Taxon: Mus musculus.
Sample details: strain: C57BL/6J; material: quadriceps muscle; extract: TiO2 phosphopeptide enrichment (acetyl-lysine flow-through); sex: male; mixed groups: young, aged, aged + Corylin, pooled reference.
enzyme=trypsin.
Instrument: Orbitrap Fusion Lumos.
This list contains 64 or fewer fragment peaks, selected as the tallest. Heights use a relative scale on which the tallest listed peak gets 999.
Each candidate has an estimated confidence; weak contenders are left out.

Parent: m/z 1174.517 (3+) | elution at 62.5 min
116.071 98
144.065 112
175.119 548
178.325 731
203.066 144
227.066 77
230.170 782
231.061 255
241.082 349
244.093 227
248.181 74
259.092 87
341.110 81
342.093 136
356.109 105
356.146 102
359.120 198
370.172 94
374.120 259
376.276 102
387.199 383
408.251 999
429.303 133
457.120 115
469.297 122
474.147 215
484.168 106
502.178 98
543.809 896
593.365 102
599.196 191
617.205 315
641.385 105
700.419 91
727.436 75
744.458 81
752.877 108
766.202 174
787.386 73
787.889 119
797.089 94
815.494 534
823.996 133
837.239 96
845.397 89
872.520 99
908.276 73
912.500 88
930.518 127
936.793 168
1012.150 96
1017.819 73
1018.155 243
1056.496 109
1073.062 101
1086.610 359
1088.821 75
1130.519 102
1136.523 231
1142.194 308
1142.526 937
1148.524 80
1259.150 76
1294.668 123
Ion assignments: y(1) at 175.119 | y(3) at 387.199 | y(4) at 744.458 | y(5) at 815.494 | y(5)²⁺ at 408.251 | y(6) at 930.518 | y(8) at 1086.610 | y(8)²⁺ at 543.809 | y(12)²⁺ at 752.877 | b(1) at 144.065 | b(2) at 259.092 | b(3) at 374.120 | b(4) at 502.178 | b(5) at 617.205 | b(6) at 766.202 | b(7) at 837.239 | b(8) at 908.276 | y(3)-NH3 at 370.172 | y(4)-NH3 at 727.436 | y(13)-H3PO4²⁺ at 787.386 | y(16)-H3PO4²⁺ at 1073.062 | b(2)-H2O at 241.082 | b(3)-H2O at 356.109 | b(4)-H2O at 484.168 | b(5)-H2O at 599.196 | a(1) at 116.071 | int. DD-CO at 203.066 | int. DD at 231.061 | int. DQ at 244.093 | int. DDQ at 359.120 | int. AK(tmt) at 429.303 | int. DDQD at 474.147 | int. DAK(tmt)P at 641.385 | whole tag at 230.170 | y(13)-H3PO4²⁺ M+1 at 787.889
Top candidate: (ac)-TDDQDC(mmts)AAELEK(tmt)VDS(ph)SSEDGVDAK(tmt)PDR (confidence 0.75); else (ac)-TDDQDC(mmts)AAELEK(tmt)VDSSS(ph)EDGVDAK(tmt)PDR (confidence 0.10); else (ac)-TDDQDC(mmts)AAELEK(tmt)VDSS(ph)SEDGVDAK(tmt)PDR (confidence 0.10)
Localization is not certain.
Taxon: Mus musculus; Observed mass: 3520.529 Da